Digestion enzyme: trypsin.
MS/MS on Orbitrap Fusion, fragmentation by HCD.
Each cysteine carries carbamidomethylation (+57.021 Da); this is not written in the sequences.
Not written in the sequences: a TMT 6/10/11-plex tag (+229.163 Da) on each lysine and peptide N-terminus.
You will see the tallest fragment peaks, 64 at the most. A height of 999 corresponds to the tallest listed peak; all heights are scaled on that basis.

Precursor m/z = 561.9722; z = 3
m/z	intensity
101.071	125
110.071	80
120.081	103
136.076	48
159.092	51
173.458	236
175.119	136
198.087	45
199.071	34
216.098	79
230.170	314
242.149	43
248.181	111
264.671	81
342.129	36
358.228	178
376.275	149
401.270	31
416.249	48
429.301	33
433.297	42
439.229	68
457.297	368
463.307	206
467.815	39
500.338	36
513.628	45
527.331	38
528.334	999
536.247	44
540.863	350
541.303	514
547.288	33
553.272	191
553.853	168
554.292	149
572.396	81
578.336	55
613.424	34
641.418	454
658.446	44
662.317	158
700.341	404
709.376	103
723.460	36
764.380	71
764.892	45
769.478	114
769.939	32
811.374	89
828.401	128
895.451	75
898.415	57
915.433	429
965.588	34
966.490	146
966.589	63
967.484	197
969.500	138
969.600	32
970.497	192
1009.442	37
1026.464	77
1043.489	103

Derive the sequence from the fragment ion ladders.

Precursor m/z 561.9722, charge 3+, neutral mass 1682.895 Da.

Here is the y series, read from the C-terminus and starting from water plus a proton (19.018):
y1 175.119: +156.101 = R
y3 439.229: +264.110 = possibly T + Y (order not shown)
y4 553.272: +114.043 = N
y5 700.341: +147.069 = F
y6 828.401: +128.060 = Q
y7 915.433: +87.032 = S
y8 1043.489: +128.056 = Q
Going from the last y ion to the whole peptide (MH+): 640.41 = a stretch that the mass alone does not identify

The b ions, taken from the N-terminus, build up from a proton (1.007):
b1 358.228: +357.221 = Q with the terminal +229.16
b2 457.297: +99.069 = V
b3 528.334: +71.037 = A
b4 641.418: +113.084 = L/I
b5 769.478: +128.060 = Q

Partial sequence: QVALQSQFN<264.110>R. L is written for L/I.

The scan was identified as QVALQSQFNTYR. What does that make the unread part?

264.110 Da is TY, whose residues add up to 264.111.
The peptide's calculated mass is 1682.894 Da.

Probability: 0.99
Fragment assignments:
  101.071 Q immonium
  120.081 F immonium
  136.076 Y immonium
  175.119 y1
  198.087 internal QS-H2O
  216.098 internal QS
  230.170 intact tag
  242.149 internal LQ
  358.228 b1
  429.301 a2
  439.229 y3
  457.297 b2
  500.338 a3
  528.334 b3
  536.247 y4-NH3
  553.272 y4
  613.424 a4
  641.418 b4
  700.341 y5
  769.478 b5
  811.374 y6-NH3
  828.401 y6
  915.433 y7
  1026.464 y8-NH3
  1043.489 y8